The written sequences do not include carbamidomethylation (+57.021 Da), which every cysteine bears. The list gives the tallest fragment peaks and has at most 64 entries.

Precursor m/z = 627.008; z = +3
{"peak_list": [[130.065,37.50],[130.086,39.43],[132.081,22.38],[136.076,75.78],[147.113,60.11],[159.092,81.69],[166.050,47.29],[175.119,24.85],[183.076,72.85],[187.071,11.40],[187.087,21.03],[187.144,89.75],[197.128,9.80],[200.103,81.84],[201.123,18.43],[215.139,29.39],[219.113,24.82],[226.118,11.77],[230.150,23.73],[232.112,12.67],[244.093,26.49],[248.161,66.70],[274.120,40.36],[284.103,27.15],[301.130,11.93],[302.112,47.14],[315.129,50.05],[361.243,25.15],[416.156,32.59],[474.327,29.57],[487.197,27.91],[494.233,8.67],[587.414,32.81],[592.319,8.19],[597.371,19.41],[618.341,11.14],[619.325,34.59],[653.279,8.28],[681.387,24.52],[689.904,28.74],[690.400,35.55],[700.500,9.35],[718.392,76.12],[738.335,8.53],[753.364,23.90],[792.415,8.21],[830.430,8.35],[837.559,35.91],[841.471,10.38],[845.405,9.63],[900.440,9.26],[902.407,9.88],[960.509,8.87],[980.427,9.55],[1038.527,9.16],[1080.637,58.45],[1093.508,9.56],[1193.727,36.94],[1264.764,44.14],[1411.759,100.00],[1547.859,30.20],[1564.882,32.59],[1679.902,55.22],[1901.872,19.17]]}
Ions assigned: 147.113 (y1 +K) | 248.161 (y2 +T) | 361.243 (y3 +L) | 474.327 (y4 +L) | 587.414 (y5 +I) | 700.500 (y6 +I) | 837.559 (y7 +H) | 1080.637 (y9 +NE) | 1193.727 (y10 +L) | 597.371 (y10(2+)) | 1264.764 (y11 +A) | 689.904 (y12(2+) +N) | 1564.882 (y13 +W) | 1679.902 (y14 +D) | 200.103 (b2 +AQ) | 315.129 (b3 +D) | 130.086 (y1-17) | 230.150 (y2-18) | 681.387 (y12-17(2+)) | 1547.859 (y13-17) | 183.076 (b2-17) | 187.144 (internal-LT-28) | 197.128 (internal-LT-18) | 215.139 (internal-LT) | 244.093 (internal-QD) | 274.120 (internal-DW-28) | 301.130 (internal-WN) | 302.112 (internal-DW) | 416.156 (internal-DWN) | 487.197 (internal-DWNA) | 494.233 (internal-LNEH) | 159.092 (immonium W) | 690.400 (y12(2+) M+1)
ID: AQDWNALNEHIILLTK [0.99]
PTMs: none
Elemental formula: C85H135N23O25
Theoretical neutral mass: 1877.9999 Da
Intensity explained: 64%
Cleavages seen: 13 of 15
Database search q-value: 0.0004
Source protein: PCI domain-containing protein (NEMVEDRAFT_v1g113443, A7SCN9)
Position in protein: 69-84

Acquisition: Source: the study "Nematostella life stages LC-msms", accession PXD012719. Source species: Nematostella vectensis. Proteins were proteolysed with trypsin. Measured on Q Exactive. Fragment m/z values are singly charged equivalents where a charge could be assigned, and as recorded otherwise.